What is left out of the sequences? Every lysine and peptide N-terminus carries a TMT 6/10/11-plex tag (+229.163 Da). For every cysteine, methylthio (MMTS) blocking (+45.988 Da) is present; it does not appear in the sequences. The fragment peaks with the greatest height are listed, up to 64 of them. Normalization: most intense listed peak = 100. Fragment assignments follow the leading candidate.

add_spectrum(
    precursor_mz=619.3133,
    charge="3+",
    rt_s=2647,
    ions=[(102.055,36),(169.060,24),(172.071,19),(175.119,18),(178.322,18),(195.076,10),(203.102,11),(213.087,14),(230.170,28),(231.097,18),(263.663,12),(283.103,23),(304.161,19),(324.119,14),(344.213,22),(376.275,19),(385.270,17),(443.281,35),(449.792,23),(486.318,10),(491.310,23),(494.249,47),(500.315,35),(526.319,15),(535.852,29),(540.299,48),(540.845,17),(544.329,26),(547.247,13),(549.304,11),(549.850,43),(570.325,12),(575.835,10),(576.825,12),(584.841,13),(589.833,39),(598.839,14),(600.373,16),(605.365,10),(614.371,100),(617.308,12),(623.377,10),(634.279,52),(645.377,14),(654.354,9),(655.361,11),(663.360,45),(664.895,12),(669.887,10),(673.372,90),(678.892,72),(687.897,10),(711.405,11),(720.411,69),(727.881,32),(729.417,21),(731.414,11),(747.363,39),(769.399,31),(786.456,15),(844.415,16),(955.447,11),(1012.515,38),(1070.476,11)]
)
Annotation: 175.12: y1 +R | 304.16: y2 +E | 547.25: y4 +NE | 634.28: y5 +S | 747.36: y6 +L | 844.42: y7 +P | 1070.48: y9 +N[Ammonia-loss]E | 344.21: b1 +N | 443.28: b2 +V | 544.33: b3 +T | 673.37: b4 +E | 786.46: b5 +L | 1012.52: b7 +N[Ammonia-loss]E | 955.45: y8-H2O | 526.32: b3-H2O | 655.36: b4-H2O | 645.38: a4 | 324.12: int N[Ammonia-loss]EP | 102.06: imm E | 230.17: tag ion
Candidates, best first: {"NVTELN[Ammonia-loss]EPLSNEER": "75%"}

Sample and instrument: organism=Mus musculus. Recorded for this sample: strain: C57BL/6J; material: quadriceps muscle; extract: TiO2 phosphopeptide enrichment (acetyl-lysine flow-through); sex: male; mixed groups: young, aged, aged + Corylin, pooled reference. Proteins were cut into peptides with trypsin. Spectrometer: Orbitrap Fusion Lumos.